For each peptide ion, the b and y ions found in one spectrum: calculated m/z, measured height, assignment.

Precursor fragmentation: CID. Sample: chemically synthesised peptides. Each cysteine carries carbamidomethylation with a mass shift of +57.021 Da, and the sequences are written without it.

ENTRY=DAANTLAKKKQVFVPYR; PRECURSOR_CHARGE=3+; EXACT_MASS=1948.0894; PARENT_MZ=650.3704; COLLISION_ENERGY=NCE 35
# m/z (Th)	Abund	label
187.071	34	b2
258.108	57	b3
338.182	23	y2
341.190	23	y5 2+
372.151	34	b4
393.211	11	b8 2+
435.235	386	y3
454.753	34	y7 2+
457.259	45	b9 2+
473.199	91	b5
518.801	102	y8 2+
521.306	193	b10 2+
534.303	307	y4
582.848	238	y9 2+
585.336	272	b11 2+
586.283	136	b6
634.870	182	b12 2+
657.320	34	b7
681.372	670	y5
682.414	999	y11 2+
708.404	182	b13 2+
738.956	601	y12 2+
757.938	284	b14 2+
780.440	488	y6
785.415	34	b8
789.480	568	y13 2+
846.501	568	y14 2+
882.020	363	y15 2+
887.996	136	b16 2+
908.499	363	y7
913.510	136	b9
1036.594	91	y8
1041.605	57	b10
1164.689	34	y9

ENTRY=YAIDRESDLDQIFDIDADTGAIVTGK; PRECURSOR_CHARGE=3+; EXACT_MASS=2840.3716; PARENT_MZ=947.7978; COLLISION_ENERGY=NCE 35
# m/z (Th)	Abund	label
294.689	55	y6 2+
305.182	130	y3
310.164	19	b5 2+
348.192	19	b3
404.250	166	y4
418.201	19	b7 2+
431.237	19	y9 2+
463.219	37	b4
517.334	204	y5
524.269	37	y11 2+
580.812	37	y12 2+
588.372	148	y6
589.770	74	b10 2+
619.320	92	b5
638.325	55	y13 2+
645.393	333	y7
653.799	240	b11 2+
710.341	407	b12 2+
711.859	148	y14 2+
746.441	259	y8
748.362	130	b6
768.401	92	y15 2+
783.875	204	b13 2+
832.430	166	y16 2+
835.394	240	b7
841.389	999	b14 2+
861.468	500	y9
889.944	111	y17 2+
897.931	351	b15 2+
932.505	574	y10
955.444	111	b16 2+
990.963	130	b17 2+
1004.000	37	y19 2+
1047.532	999	y11
1048.476	647	b18 2+
1063.505	222	b9
1099.000	444	b19 2+
1112.037	92	y21 2+
1127.511	278	b20 2+
1160.616	314	y12
1163.030	407	b21 2+
1178.532	148	b10
1190.087	148	y22 2+
1219.572	870	b22 2+
1247.601	92	y23 2+
1269.106	721	b23 2+
1275.643	389	y13
1304.143	111	y24 2+
1306.591	130	b11
1319.630	333	b24 2+
1339.661	74	y25 2+
1348.140	240	b25 2+
1419.675	259	b12
1422.711	240	y14
1535.795	37	y15
1566.743	37	b13
1681.770	37	b14
1794.854	37	b15

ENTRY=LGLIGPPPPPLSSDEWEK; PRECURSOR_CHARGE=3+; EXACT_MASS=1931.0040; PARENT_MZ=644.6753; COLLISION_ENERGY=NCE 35
# m/z (Th)	Abund	label
276.155	27	y2
284.197	205	b3
397.281	397	b4
440.688	14	y7 2+
454.302	356	b5
462.235	27	y3
497.230	14	y8 2+
545.756	27	y9 2+
551.355	68	b6
591.277	68	y4
594.283	82	y10 2+
648.408	41	b7
691.335	96	y12 2+
706.304	14	y5
739.862	725	y13 2+
745.461	164	b8
768.372	999	y14 2+
793.336	55	y6
824.914	137	y15 2+
842.513	27	b9
880.368	68	y7
881.457	68	y16 2+
909.967	27	y17 2+
993.452	27	y8
1090.505	82	y9
1187.558	27	y10

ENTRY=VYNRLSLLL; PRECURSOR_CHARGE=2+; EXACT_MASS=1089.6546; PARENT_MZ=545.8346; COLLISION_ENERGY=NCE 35
# m/z (Th)	Abund	label
245.186	190	y2
263.139	30	b2
358.270	60	y3
414.769	100	y7 2+
423.745	200	b7 2+
445.302	40	y4
480.287	999	b8 2+
496.300	20	y8 2+
533.283	60	b4
558.386	20	y5
646.367	110	b5
714.487	20	y6
733.399	160	b6
828.530	160	y7
846.483	519	b7
959.567	230	b8

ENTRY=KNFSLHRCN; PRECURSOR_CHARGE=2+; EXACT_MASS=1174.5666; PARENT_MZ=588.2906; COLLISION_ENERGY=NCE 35
# m/z (Th)	Abund	label
243.145	114	b2
293.091	885	y2
293.629	91	y4 2+
364.198	908	b6 2+
390.214	68	b3
393.687	91	y6 2+
442.248	681	b7 2+
449.193	91	y3
467.222	91	y7 2+
477.246	91	b4
522.264	999	b8 2+
524.243	250	y8 2+
699.336	68	y5
727.389	91	b6
786.368	182	y6
883.490	590	b7
933.436	91	y7
1043.520	659	b8
1047.479	159	y8

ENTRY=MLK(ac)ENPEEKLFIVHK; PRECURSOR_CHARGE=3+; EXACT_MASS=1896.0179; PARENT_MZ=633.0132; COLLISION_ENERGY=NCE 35
# m/z (Th)	Abund	label
245.132	50	b2
248.666	10	y4 2+
284.172	40	y2
329.665	20	b5 2+
383.240	20	y3
415.237	190	b3
442.789	20	y7 2+
496.324	50	y4
507.311	60	y8 2+
544.280	50	b4
571.282	20	b9 2+
571.832	20	y9 2+
620.358	130	y10 2+
643.393	60	y5
658.323	20	b5
677.380	170	y11 2+
701.358	30	b11 2+
741.901	460	y12 2+
755.376	10	b6
756.477	50	y6
757.900	30	b12 2+
807.434	10	b13 2+
826.954	999	y13 2+
875.963	110	b14 2+
883.496	190	y14 2+
884.572	100	y7
1013.614	80	y8
1141.556	10	b9
1142.657	10	y9

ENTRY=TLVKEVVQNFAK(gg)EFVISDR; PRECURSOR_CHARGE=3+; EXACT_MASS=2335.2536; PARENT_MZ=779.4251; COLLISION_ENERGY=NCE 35
# m/z (Th)	Abund	label
290.146	40	y2
314.207	70	b3
368.703	10	y6 2+
377.178	380	y3
385.245	20	b7 2+
442.302	30	b4
449.274	20	b8 2+
490.262	679	y4
506.295	70	b9 2+
554.293	300	y8 2+
571.345	130	b5
579.830	150	b10 2+
589.330	639	y5
615.348	100	b11 2+
663.346	160	y10 2+
670.413	340	b6
720.367	170	y11 2+
736.399	999	y6
769.482	250	b7
784.397	40	y12 2+
800.938	100	b13 2+
833.931	110	y13 2+
865.441	869	y7
874.473	120	b14 2+
883.465	120	y14 2+
897.540	240	b8
924.007	320	b15 2+
947.987	130	y15 2+
980.549	220	b16 2+
1011.583	400	b9
1024.065	50	b17 2+
1061.568	160	y17 2+
1081.578	130	b18 2+
1107.579	350	y8
1118.110	10	y18 2+
1158.652	180	b10
1178.616	310	y9
1229.689	200	b11
1325.685	50	y10
1439.728	30	y11

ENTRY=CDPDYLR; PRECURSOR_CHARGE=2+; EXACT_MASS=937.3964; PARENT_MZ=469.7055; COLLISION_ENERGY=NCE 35
# m/z (Th)	Abund	label
175.119	20	y1
276.065	430	b2
288.203	40	y2
332.177	150	y5 2+
373.118	10	b3
451.266	70	y3
488.145	20	b4
566.293	30	y4
651.208	10	b5
663.346	999	y5
764.292	20	b6
778.373	20	y6

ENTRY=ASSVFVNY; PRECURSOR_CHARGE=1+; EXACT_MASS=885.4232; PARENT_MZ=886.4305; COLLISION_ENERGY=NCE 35
# m/z (Th)	Abund	label
296.124	62	y2
345.177	21	b4
395.193	51	y3
492.245	237	b5
542.261	381	y4
591.314	999	b6
641.329	124	y5
705.357	566	b7
728.361	113	y6
815.393	51	y7